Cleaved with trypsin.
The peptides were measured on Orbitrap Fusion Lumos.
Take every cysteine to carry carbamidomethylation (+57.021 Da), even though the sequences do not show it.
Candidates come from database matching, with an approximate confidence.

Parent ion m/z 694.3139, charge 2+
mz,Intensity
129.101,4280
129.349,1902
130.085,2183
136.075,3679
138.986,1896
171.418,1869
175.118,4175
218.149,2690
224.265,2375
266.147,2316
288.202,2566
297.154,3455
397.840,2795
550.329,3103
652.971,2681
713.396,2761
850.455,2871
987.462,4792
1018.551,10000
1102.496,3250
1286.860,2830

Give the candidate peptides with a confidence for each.
1. GDLDCNYYVLR	0.99

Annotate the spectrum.
987.462 = y7+, 175.118 = y1+, 136.075 = immonium Y, 1102.496 = y8+, 550.329 = y4+, 713.396 = y5+, 288.202 = y2+

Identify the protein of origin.
Peptidase family M1, membrane alanine aminopeptidase (Fjoh_2868, A5FFX2), residues 249 to 259.